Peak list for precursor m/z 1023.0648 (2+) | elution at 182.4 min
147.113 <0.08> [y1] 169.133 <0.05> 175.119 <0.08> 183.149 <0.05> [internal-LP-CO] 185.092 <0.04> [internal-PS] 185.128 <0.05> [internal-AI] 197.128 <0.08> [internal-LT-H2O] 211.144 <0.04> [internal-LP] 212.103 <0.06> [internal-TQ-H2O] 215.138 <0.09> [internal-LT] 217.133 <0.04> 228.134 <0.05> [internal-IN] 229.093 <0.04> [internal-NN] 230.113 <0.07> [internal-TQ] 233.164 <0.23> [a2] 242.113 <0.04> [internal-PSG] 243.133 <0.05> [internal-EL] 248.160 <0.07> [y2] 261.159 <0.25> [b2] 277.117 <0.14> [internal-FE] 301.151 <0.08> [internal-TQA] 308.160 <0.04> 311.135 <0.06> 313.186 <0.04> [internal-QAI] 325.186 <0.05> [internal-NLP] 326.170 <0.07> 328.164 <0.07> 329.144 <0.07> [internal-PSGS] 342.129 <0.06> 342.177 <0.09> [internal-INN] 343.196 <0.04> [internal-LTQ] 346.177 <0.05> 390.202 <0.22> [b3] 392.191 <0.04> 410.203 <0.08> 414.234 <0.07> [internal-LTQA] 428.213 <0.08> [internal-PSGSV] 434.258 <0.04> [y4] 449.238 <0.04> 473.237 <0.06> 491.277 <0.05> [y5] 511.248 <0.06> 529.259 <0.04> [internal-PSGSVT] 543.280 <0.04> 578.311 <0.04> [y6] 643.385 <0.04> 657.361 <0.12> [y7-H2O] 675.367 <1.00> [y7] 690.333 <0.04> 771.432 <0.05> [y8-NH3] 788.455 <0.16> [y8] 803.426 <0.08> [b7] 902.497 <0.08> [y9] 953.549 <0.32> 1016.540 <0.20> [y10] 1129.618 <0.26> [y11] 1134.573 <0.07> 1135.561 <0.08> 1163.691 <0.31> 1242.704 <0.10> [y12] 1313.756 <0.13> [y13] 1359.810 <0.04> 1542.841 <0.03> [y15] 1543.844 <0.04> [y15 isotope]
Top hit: LFELTQAIINNLPSGSVTK - 99%
Mods: none
Matched intensity: 72%
Cleavages seen: 15 of 18
Observed mass: 2044.115 Da
Order taken from the database: L1-F2, T5-Q6, S16-V17

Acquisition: Sample organism: Schistosoma mansoni. The sample: material: male head; time: adult, 45 days after mouse infection; sex: male. The peptides come from proteins digested with trypsin.